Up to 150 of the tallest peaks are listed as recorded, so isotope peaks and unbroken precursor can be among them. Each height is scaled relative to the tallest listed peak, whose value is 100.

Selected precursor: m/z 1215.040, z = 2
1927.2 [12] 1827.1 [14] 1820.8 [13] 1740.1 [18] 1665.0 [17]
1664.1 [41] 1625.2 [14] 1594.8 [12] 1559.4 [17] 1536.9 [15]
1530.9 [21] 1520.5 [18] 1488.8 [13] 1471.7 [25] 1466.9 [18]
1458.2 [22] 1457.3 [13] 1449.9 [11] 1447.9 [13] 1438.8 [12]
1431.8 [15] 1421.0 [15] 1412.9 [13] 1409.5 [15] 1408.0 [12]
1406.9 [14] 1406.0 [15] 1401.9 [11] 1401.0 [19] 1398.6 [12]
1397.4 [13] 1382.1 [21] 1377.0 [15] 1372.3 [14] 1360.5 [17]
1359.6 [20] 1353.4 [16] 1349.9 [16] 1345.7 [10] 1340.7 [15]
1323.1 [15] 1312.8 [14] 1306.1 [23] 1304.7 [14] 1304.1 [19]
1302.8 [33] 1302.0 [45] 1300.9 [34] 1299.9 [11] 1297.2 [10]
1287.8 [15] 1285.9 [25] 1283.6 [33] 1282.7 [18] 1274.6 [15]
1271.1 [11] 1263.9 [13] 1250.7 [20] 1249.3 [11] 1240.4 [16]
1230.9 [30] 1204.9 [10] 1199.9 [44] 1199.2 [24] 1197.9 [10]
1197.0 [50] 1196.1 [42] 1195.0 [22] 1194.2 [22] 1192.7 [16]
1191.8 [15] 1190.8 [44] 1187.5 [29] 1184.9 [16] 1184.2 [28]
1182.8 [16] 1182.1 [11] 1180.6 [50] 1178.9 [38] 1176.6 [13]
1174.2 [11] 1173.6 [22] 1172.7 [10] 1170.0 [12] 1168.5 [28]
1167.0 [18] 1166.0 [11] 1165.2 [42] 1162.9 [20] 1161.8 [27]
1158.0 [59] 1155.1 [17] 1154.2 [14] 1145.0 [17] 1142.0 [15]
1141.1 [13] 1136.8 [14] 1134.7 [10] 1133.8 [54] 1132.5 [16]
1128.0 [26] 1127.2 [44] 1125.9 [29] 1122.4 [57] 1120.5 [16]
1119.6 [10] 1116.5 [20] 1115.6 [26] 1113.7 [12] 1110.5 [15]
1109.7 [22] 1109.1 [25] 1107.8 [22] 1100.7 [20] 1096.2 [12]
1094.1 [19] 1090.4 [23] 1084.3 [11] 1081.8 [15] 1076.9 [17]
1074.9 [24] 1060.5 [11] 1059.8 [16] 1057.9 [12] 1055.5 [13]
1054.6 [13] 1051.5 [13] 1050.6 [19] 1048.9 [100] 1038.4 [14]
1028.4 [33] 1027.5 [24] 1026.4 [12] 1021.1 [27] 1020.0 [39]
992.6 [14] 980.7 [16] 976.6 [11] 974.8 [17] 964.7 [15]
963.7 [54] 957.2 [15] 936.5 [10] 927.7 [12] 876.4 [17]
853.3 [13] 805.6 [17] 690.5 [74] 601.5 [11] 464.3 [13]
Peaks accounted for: 1048.9 y20++; 690.5 y6; 1122.4 y21++; 963.7 y9; 1133.8 y11; 1664.1 y16; 1306.1 y13; 1466.9 b14; 1665.0 y16 isotope; 1076.9 y10; 876.4 y8; 805.6 y7 or b8-H2O; 964.7 y9 isotope; 1421.0 y14; 1827.1 y17; 464.3 y4; 1134.7 y11 isotope; 1204.9 y12
Proposed sequence: GEFPGDYGWDTAGLSADPEAFAR - near certain, 99%
Calculated monoisotopic mass: 2428.0608 Da
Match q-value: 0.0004
Measured neutral mass: 2428.065 Da

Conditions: The sample analysed here came from Selaginella moellendorffii. Experimental condition: run type: fraction series; material: green tissue; extract: native protein extract, size exclusion chromatography; fraction: SEC fraction 06. enzyme=trypsin. The data come from Orbitrap Fusion Lumos. Fragment masses are of low resolution, good to about 0.5 m/z.